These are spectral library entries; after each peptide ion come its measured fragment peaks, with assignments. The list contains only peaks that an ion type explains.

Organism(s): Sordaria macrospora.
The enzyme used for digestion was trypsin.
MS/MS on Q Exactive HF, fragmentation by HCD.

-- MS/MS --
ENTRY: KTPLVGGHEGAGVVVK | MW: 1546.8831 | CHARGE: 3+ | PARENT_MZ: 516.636
mz|Relative intensity (%)|assignment
110.072|17|immonium H
129.103|100|y1-H2O
130.087|20|y1-NH3
147.113|27|y1
173.128|4|y3++
212.139|3|b2-H2O
230.150|4|b2
246.182|10|y2
345.249|3|y3
561.316|3|PLVGGH internal
629.396|8|y7
758.434|4|y8
1009.537|7|y11
1108.593|3|y12
ID confidence: firm

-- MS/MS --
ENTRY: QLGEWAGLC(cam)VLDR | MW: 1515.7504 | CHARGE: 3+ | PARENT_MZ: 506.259
mz|Relative intensity (%)|assignment
133.043|27|immonium C(cam)
159.092|28|immonium W
175.119|62|y1
187.071|13|GE internal
232.111|31|C(cam)V-CO internal
260.108|8|C(cam)V internal
273.122|8|y2-NH3
290.144|12|y2
403.232|60|y3
428.219|8|b4
502.300|55|y4
596.279|9|b5-H2O
662.332|100|y5
742.345|9|b7
832.426|13|y7
ID confidence: firm

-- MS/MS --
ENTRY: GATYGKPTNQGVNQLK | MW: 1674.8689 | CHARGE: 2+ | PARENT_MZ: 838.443
mz|Relative intensity (%)|assignment
129.103|69|y1-H2O
136.076|39|immonium Y
147.113|5|y1
186.124|34|GK internal
212.103|8|b3-H2O
230.114|36|b3
260.197|6|y2
349.187|17|YGK internal
365.181|5|a4
371.228|4|y3-NH3
375.166|7|b4-H2O
388.256|4|y3
393.177|5|b4
432.185|5|b5-H2O
450.198|7|b5
502.298|15|y4
658.384|6|y6
900.490|6|y8
1018.496|5|b10
1081.562|16|y10-NH3
1098.592|100|y10
1283.698|15|y12
ID confidence: firm